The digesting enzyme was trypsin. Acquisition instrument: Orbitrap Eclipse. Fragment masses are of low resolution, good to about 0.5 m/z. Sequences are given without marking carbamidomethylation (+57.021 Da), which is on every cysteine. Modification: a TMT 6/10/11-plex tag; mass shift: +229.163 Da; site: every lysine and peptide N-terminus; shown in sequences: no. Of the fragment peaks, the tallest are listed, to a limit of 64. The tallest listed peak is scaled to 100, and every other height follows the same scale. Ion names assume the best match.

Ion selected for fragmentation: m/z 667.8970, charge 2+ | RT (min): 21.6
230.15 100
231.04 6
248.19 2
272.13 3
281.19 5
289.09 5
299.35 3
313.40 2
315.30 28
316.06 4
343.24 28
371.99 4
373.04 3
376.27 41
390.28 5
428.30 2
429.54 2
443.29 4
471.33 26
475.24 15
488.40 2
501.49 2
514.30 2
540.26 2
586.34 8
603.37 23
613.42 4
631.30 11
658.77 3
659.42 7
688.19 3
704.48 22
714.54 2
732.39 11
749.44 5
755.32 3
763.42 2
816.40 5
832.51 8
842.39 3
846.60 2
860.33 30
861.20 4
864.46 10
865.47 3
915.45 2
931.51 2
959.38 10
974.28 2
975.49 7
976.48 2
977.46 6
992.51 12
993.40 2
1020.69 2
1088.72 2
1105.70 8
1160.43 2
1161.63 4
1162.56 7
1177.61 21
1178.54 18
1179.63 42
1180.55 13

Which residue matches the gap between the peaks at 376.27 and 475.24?
The residue mass of valine (V) is 99.07, which matches the gap of 98.97.

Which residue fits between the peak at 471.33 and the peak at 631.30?
Subtraction gives 159.97, which matches the residue mass of cysteine (C) with carbamidomethylation (160.03).

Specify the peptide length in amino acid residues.
7 amino acid residues.

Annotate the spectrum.
ion	m/z
y1	376.27
y2	475.24
y4	704.48
y5	864.46
y6	992.51
b1	343.24
b2	471.33
b3	631.30
b4	732.39
b5	860.33
b6	959.38
y3-NH3	586.34
y6-NH3	975.49
b3-H2O	613.42
b5-H2O	842.39
a1	315.30
a2	443.29
a5	832.51
a6	931.51
y3 or a3	603.37
b5 13C	861.20
y5 13C	865.47
y6-NH3 13C	976.48
y6 13C	993.40

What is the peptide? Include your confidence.
LQCTQVK (confidence 99%)

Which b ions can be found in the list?
b1, b2, b3, b4, b5 and b6.

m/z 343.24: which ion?
m/z 343.24 is labelled b1, which refers to the first residue (L), charge 1+.

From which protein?
Mucin-2 (Muc2, Q80Z19), residues 745 to 751.